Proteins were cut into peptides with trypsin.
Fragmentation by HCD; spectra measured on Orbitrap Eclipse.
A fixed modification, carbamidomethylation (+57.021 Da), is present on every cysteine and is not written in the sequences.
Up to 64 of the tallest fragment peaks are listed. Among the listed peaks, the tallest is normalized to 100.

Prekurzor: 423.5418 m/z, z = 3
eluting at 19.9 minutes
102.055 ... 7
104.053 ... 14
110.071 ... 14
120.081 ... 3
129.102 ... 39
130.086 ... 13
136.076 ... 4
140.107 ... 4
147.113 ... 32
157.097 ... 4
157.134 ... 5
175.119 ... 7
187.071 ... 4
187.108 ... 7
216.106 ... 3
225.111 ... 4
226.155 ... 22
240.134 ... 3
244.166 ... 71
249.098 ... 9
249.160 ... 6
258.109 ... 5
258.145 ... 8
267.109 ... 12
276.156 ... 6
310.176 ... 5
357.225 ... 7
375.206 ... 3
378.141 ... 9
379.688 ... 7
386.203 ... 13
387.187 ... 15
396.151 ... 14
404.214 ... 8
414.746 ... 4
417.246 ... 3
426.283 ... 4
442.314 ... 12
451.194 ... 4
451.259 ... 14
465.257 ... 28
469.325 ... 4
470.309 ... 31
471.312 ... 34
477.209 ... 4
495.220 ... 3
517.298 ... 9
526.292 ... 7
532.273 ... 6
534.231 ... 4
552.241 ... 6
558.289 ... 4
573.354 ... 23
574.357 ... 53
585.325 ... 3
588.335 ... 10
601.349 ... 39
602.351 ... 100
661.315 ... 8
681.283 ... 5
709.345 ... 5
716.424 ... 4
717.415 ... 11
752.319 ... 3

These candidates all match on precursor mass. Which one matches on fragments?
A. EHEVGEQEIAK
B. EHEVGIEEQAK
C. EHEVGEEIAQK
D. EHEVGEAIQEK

The peptide is EHEVGEAIQEK (D).

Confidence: secure
Ions assigned: y1 +K at 147.113, y2 +E at 276.156, y3 +Q at 404.214, y4 +I at 517.298, y5 +A at 588.335, b2 +EH at 267.109, b3 +E at 396.151, b4 +V at 495.220, b5 +G at 552.241, b6 +E at 681.283, b7 +A at 752.319, y1-18 at 129.102, y1-17 at 130.086, y2-18 at 258.145, y3-18 at 386.203, y3-17 at 387.187, b2-18 at 249.098, b3-18 at 378.141, b4-18 at 477.209, b5-18 at 534.231, a1 at 102.055, int. GEA at 258.109, immonium H at 110.071